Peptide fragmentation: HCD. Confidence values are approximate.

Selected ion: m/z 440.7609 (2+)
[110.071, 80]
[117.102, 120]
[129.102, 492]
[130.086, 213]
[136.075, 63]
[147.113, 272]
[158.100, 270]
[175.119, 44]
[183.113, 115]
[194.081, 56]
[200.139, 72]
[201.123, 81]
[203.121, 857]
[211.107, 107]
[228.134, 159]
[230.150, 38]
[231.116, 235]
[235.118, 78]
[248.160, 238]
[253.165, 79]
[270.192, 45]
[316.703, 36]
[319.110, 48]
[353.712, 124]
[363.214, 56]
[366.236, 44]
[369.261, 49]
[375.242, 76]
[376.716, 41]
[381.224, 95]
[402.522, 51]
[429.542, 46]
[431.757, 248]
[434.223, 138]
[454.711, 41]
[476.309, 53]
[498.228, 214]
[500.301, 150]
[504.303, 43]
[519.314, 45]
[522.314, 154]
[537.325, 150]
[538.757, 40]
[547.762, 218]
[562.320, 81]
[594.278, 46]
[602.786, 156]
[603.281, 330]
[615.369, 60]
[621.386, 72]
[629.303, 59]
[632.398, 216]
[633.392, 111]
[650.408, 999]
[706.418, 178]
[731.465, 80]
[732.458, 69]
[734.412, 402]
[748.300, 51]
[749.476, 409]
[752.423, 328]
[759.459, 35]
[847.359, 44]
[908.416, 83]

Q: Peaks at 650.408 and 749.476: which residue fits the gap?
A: Here the gap is 99.068, a match for valine (V) with its residue mass of 99.068.

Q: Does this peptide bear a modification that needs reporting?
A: No modification to report.

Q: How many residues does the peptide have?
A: 7 residues long.

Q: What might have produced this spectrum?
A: MVIRPHK
Certainty: 99%

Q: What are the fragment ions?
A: 110.071 -> imm H, 129.102 -> y(1)-18, 130.086 -> y(1)-17, 147.113 -> y(1), 203.121 -> a(2), 231.116 -> b(2), 235.118 -> int. PH, 270.192 -> int. IR, 363.214 -> y(3)-18, 369.261 -> int. VIR, 375.242 -> y(6)^2+, 381.224 -> y(3), 431.757 -> p-18^2+, 500.301 -> b(4), 504.303 -> int. IRPH, 519.314 -> y(4)-18, 537.325 -> y(4), 650.408 -> y(5), 706.418 -> a(6), 734.412 -> b(6), 749.476 -> y(6)